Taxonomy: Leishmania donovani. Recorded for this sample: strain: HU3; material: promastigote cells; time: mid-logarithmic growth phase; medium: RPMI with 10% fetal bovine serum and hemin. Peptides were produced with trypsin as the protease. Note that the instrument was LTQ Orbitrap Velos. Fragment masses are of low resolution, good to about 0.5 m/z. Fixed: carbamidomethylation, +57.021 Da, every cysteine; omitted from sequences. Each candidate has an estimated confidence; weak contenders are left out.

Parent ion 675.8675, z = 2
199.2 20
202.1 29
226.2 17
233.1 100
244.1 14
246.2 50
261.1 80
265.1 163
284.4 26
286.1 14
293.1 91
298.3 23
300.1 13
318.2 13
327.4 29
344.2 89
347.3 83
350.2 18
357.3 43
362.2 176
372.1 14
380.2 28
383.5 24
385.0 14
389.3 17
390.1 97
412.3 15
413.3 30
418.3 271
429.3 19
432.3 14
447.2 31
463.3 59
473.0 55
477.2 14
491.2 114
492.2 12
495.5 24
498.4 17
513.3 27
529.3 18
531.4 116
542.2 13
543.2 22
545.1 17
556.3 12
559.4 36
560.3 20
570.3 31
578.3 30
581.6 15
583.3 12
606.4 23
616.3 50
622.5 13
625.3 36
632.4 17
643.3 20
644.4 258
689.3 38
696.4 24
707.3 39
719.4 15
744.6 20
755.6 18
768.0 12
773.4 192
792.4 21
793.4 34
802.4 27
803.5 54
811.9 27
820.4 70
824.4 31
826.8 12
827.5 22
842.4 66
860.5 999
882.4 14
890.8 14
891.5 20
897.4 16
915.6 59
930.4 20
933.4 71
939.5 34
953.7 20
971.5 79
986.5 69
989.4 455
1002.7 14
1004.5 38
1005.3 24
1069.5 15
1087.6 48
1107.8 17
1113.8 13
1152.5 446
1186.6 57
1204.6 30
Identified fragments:
* 246.2 = y2 +VK
* 347.3 = y3 +T
* 418.3 = y4 +A
* 531.4 = y5 +I
* 644.4 = y6 +L
* 773.4 = y7 +E
* 860.5 = y8 +S
* 989.4 = y9 +E
* 1152.5 = y10 +Y
* 625.3 = y11++ +P
* 199.2 = b2 +TP
* 362.2 = b3 +Y
* 491.2 = b4 +E
* 578.3 = b5 +S
* 707.3 = b6 +E
* 820.4 = b7 +L
* 933.4 = b8 +I
* 1004.5 = b9 +A
* 1204.6 = b11 +TV
* 513.3 = y5-H2O
* 842.4 = y8-H2O
* 971.5 = y9-H2O
* 344.2 = b3-H2O
* 689.3 = b6-H2O
* 802.4 = b7-H2O
* 986.5 = b9-H2O
* 1186.6 = b11-H2O
* 463.3 = a4
* 492.2 = b4 isotope
* 1005.3 = b9 isotope
Assignment: TPYESELIATVK
Estimated probability: 99%
PTMs: none
Calculated monoisotopic mass: 1349.7078 Da
Error: +9.3 ppm
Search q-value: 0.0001
Neutral mass: 1349.720 Da
Order not fixed by the main ion series: none